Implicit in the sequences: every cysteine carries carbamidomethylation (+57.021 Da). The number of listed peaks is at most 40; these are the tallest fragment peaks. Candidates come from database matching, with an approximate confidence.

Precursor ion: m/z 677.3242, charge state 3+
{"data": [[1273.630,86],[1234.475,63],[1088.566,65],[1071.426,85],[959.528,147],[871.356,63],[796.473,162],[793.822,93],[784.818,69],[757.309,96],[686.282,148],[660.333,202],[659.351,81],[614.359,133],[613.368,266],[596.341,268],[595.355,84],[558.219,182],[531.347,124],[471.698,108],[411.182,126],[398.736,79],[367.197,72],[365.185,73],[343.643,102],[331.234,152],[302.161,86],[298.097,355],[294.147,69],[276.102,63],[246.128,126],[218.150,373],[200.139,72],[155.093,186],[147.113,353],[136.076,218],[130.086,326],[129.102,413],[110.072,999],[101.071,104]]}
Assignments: 147.113 y1; 218.150 y2; 331.234 y3; 531.347 y5; 796.473 y7; 398.736 y7^2; 959.528 y8; 1088.566 y9; 1273.630 y11; 298.097 b2; 411.182 b3; 558.219 b4; 686.282 b5; 343.643 b5^2; 757.309 b6; 871.356 b7; 471.698 b8^2; 1071.426 b9; 1234.475 b10; 793.822 b13^2; 129.102 y1-18; 130.086 y1-17; 200.139 y2-18; 784.818 b13-18^2; 276.102 internal M(ox)Q; 101.071 imm Q; 110.072 imm H; 136.076 imm Y
Match: HCIM(ox)QANAEYHQSILAK
How sure: high, 99%
Competing matches: n/a
Elemental formula: C86H136N26O27S2; Mass error: -0.1 ppm; Explained intensity: 76%; Backbone bonds with an ion: 14 of 16; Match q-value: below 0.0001; Protein: Programmed cell death 6-interacting protein (PDCD6IP, Q8WUM4); Protein positions: 249-265; Protein's organism: Homo sapiens; Residues the ladder does not order: H1-C2, H11-Q12

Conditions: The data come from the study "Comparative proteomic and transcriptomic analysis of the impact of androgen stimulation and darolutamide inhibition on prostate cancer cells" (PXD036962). Sample origin: Homo sapiens. Androgen-sensitive VCaP prostate cancer cells were stimulated with the synthetic androgen R1881 and treated with the AR antagonist darolutamide, and profiled by label-free proteomics at two time points. The study compares protein responses with transcript responses to androgen stimulation and AR inhibition. The protease here was trypsin. Instrument: Q Exactive Plus; fragmentation: HCD.